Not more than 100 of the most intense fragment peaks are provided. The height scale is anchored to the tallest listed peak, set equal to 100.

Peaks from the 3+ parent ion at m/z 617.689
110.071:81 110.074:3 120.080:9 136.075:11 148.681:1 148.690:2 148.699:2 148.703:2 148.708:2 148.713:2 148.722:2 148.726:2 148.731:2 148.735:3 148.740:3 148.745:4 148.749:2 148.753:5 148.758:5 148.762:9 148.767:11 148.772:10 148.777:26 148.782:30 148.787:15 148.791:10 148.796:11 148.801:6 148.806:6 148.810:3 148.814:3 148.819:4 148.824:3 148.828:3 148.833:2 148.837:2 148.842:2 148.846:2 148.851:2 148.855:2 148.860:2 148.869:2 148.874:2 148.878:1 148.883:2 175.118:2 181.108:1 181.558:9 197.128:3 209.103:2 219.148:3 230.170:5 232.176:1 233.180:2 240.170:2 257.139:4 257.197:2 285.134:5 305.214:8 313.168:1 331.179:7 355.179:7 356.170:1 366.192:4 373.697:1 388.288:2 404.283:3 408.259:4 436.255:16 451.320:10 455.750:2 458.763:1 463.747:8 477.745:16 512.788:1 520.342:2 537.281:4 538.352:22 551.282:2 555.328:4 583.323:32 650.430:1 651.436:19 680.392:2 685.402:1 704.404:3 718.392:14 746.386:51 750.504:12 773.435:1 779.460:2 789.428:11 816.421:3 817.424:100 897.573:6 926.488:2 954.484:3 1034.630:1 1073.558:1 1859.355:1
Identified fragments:
m/z 451.320: y1 +K[TMTpro]
m/z 538.352: y2 +S
m/z 651.436: y3 +L
m/z 750.504: y4 +V
m/z 897.573: y5 +F
m/z 1034.630: y6 +H
m/z 436.255: b1 +[TMTpro]-M
m/z 583.323: b2 +F
m/z 746.386: b3 +Y
m/z 817.424: b4 +A
m/z 954.484: b5 +H
m/z 477.745: b5^2+
m/z 551.282: b6^2+ +F
m/z 520.342: y2-18
m/z 408.259: a1
m/z 555.328: a2
m/z 718.392: a3
m/z 789.428: a4
m/z 926.488: a5
m/z 181.108: int(AH-28)
m/z 209.103: int(AH)
m/z 257.139: int(HF-28)
m/z 285.134: int(HF)
m/z 356.170: int(AHF)
m/z 110.071: imm H
m/z 120.080: imm F
m/z 136.075: imm Y
m/z 305.214: whole tag
Best match: [TMTpro]-MFYAHFVLSK[TMTpro] (0.99)
Modifications: a TMTpro tag on the N-terminus and a TMTpro tag on K10
Elemental formula: C77[13C]14H137N15[15N]4O19S
Intensity explained: 60%
Bond coverage: 9 of 9
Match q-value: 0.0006
Protein's organism: Homo sapiens
Stretches of unproven order: none

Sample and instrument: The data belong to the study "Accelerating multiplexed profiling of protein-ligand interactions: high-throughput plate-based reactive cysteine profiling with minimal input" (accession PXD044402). Sample species: Homo sapiens. Sample conditions: strain: HEK293T; material: cell lysate; extract: DBIA-labelled cysteine peptides, streptavidin enrichment. The proteins had been digested by trypsin. For these measurements the instrument was Orbitrap Eclipse and fragmentation was done by HCD.